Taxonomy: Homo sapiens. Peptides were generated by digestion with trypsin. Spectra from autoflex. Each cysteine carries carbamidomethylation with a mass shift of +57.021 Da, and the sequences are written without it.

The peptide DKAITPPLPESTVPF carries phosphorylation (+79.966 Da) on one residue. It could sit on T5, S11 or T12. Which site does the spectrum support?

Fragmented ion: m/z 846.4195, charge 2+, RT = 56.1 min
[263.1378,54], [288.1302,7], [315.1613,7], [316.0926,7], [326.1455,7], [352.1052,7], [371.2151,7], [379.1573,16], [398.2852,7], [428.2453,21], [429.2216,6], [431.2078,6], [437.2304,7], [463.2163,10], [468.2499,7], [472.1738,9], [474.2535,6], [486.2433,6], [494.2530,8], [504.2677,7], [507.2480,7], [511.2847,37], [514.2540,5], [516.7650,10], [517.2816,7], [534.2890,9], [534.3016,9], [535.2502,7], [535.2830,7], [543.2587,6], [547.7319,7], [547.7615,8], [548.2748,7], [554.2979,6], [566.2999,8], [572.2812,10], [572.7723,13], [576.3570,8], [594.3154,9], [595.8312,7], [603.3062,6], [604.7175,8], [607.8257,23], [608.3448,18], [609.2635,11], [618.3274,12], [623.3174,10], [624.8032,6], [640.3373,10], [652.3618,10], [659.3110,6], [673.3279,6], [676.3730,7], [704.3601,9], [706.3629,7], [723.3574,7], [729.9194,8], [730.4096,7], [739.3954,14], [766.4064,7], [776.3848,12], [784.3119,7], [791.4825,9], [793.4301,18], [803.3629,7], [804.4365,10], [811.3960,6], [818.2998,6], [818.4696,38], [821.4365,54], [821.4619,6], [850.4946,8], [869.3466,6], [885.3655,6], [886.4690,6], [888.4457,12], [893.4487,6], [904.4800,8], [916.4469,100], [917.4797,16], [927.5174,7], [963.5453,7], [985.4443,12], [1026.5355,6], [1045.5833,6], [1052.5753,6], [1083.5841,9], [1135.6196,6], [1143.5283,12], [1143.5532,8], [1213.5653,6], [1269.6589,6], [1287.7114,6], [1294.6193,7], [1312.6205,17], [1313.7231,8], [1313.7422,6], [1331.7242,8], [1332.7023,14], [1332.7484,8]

Modified at T5: DKAIT(ph)PPLPESTVPF. Checked against b5+ at 609.2635, y7+ at 776.3848 and b8+ at 916.4469: T5 fits, no fit for S11. A modification at T5 accounts for b5+ at 609.2635, y7+ at 776.3848 and b8+ at 916.4469, whereas one at T12 does not.

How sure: near certain, 99%
Matched peaks: {"y2+": 263.1378, "y7+": 776.3848, "y10+": 1083.5841, "b3+": 315.1613, "b4+": 428.2453, "b5+": 609.2635, "b7+": 803.3629, "b8+": 916.4469, "b9++": 507.2480, "b5-H3PO4+": 511.2847, "b6-H3PO4+": 608.3448, "b8-H3PO4+": 818.4696, "b11-H3PO4++": 566.2999, "b12-H2O+": 1312.6205, "b13-H3PO4+": 1331.7242, "int PPLPE": 534.2890}